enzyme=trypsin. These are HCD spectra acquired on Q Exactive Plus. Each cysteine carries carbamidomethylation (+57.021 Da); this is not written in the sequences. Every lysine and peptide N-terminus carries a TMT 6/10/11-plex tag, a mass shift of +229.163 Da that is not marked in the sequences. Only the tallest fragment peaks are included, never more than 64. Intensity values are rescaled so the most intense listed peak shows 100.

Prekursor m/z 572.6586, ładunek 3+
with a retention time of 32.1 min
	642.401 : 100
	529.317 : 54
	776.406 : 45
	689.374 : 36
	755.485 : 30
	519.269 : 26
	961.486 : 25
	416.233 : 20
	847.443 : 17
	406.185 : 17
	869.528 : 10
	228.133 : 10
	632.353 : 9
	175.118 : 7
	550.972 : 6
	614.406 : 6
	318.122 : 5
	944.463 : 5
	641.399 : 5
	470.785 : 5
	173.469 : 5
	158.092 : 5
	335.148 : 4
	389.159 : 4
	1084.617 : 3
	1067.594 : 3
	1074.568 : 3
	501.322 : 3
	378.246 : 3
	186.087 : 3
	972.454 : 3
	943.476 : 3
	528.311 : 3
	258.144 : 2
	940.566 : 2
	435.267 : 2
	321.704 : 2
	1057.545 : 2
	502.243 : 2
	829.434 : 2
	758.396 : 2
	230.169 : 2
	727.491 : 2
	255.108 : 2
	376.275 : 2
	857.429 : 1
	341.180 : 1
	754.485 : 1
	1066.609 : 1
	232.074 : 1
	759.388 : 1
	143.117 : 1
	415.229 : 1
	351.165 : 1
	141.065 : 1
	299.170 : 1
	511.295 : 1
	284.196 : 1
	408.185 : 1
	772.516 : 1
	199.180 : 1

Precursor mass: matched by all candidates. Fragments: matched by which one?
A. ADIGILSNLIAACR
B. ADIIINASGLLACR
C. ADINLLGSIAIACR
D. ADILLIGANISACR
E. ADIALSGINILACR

Candidate B, ADIIINASGLLACR.

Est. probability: 0.99
Annotated peaks:
158.092: y1-NH3
175.118: y1
186.087: internal-NA
228.133: internal-IN
230.169: tag ion
232.074: internal-AC
258.144: internal-SGL
284.196: internal-GLL
299.170: internal-INA
318.122: y2-NH3
335.148: y2
389.159: y3-NH3
406.185: y3
416.233: b2
501.322: a3
502.243: y4-NH3
519.269: y4
529.317: b3
614.406: a4
632.353: y5
642.401: b4
689.374: y6
727.491: a5
755.485: b5
758.396: y7-H2O
776.406: y7
829.434: y8-H2O
847.443: y8
869.528: b6
940.566: b7
943.476: y9-H2O
944.463: y9-NH3
961.486: y9
1057.545: y10-NH3
1066.609: b9-H2O
1067.594: b9-NH3
1074.568: y10
1084.617: b9